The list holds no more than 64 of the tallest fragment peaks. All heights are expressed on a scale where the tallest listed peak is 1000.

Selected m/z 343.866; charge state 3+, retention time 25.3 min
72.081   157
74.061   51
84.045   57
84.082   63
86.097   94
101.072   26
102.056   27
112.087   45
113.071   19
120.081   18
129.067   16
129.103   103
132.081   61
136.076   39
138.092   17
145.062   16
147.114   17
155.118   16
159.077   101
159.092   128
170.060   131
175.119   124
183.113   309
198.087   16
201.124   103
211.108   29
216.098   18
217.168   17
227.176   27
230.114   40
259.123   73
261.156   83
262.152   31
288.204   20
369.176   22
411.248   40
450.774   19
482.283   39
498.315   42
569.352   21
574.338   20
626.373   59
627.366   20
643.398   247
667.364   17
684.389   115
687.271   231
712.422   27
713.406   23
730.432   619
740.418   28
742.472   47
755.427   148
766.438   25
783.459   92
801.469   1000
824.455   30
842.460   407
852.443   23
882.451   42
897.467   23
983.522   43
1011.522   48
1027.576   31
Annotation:
* 175.119 = y1
* 288.204 = y2
* 643.398 = y6
* 730.432 = y7
* 801.469 = y8
* 450.774 = y9^2
* 498.315 = y4-NH3
* 569.352 = y5-NH3
* 626.373 = y6-NH3
* 712.422 = y7-H2O
* 713.406 = y7-NH3
* 783.459 = y8-H2O
* 211.108 = b2-H2O
* 369.176 = b4-H2O
* 102.056 = a1
* 201.124 = a2
* 101.072 = int(GA-CO)
* 129.067 = int(GA)
* 145.062 = int(SG)
* 159.077 = int(AS)
* 198.087 = int(ASG-H2O)
* 216.098 = int(ASG)
* 72.081 = Imm-V
* 84.045 = Imm-E-H2O
* 86.097 = Imm-L/I
* 112.087 = Imm-R-NH3
Likeliest peptide: EVASGAARIR
Est. probability: 99%
Modified residues: none | Chemical formula: C42H76N16O14 | Theoretical neutral mass: 1028.5727 Da | Backbone bonds with an ion: 6 of 9 | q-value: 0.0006 | Precursor neutral mass: 1028.576 Da

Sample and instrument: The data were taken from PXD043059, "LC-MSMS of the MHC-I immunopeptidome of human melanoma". The sample comes from Homo sapiens. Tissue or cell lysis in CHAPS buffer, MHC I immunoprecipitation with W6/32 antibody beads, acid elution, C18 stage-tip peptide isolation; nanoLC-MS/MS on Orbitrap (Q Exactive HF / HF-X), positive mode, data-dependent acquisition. Sample details: extract: MHC class I immunoprecipitated peptides. These peptides were analyzed without prior protease digestion.